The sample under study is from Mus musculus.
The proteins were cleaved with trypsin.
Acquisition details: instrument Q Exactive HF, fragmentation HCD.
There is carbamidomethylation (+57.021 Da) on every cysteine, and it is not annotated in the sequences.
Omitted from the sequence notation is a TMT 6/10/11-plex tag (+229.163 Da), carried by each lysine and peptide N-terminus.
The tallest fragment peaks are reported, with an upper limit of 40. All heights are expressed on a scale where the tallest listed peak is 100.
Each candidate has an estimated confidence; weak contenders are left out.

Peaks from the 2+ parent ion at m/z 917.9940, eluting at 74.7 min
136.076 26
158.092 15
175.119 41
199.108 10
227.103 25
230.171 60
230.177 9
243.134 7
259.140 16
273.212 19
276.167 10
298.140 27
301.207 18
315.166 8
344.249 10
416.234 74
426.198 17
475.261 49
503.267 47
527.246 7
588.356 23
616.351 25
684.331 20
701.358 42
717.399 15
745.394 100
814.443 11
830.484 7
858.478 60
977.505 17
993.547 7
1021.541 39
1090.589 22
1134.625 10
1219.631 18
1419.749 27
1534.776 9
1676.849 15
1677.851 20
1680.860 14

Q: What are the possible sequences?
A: ADSIEIYIPEAQTR (confidence 99%)

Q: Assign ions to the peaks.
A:
b5: 745.394
b2: 416.234
tag ion: 230.171
b6: 858.478
y4: 475.261
b3: 503.267
y6: 701.358
y1: 175.119
b7: 1021.541
PEA internal: 298.140
y12: 1419.749
imm(Y): 136.076
PE internal: 227.103
b4: 616.351
a4: 588.356
y9: 1090.589
y6-NH3: 684.331
a1: 273.212
b1: 301.207
y10: 1219.631
PEAQ internal: 426.198
y8: 977.505
y2-NH3: 259.140
a5: 717.399
y1-NH3: 158.092
y7: 814.443
b8: 1134.625
PE-CO internal: 199.108
y2: 276.167
y13: 1534.776
a7: 993.547
IE internal: 243.134
a6: 830.484
PEAQT internal: 527.246

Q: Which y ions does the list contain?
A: y1, y2, y4, y6, y7, y8, y9, y10, y12 and y13.

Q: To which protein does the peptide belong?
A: Disks large-associated protein 2 (Dlgap2, Q8BJ42), residues 1045 to 1058; the same sequence is also encoded elsewhere (other genes: 1).

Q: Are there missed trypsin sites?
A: No.

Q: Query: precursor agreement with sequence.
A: theoretical_mz=917.9910; error=+3.2 ppm.